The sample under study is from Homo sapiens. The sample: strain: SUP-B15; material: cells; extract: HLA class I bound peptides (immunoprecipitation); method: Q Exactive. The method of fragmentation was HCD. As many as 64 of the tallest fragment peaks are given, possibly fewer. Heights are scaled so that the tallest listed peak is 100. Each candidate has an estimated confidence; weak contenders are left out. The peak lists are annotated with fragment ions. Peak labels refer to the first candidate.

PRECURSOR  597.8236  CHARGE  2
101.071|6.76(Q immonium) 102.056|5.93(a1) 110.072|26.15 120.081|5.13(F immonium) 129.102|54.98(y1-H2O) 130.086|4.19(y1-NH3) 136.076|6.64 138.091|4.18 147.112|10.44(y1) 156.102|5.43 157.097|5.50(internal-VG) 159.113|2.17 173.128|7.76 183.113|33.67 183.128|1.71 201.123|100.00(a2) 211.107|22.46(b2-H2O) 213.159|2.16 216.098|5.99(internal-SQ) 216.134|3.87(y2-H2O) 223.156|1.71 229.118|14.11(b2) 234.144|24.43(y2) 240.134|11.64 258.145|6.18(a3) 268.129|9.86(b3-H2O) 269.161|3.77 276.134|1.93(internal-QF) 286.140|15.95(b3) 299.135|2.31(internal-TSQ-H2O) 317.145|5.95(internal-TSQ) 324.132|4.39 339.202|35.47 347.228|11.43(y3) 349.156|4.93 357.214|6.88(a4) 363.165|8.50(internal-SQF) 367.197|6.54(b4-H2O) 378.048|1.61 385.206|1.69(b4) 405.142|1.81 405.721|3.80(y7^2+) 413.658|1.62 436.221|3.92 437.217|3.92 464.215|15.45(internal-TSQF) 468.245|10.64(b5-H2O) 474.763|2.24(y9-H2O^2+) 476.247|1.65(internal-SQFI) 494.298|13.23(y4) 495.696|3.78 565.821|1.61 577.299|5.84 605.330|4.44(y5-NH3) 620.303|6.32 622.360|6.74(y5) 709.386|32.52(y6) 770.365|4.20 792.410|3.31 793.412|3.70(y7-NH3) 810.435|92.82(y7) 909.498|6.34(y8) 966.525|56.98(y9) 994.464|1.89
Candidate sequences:
#1 EVGVTSQFISK 99%
Mods: none | Calculated mass: 1193.6292 Da | Precursor error: +2.9 ppm | Share of listed intensity explained: 76% | Backbone bonds with an ion: 9 of 10 | Protein's organism: Homo sapiens | Precursor neutral mass: 1193.633 Da | Order taken from the database: E1-V2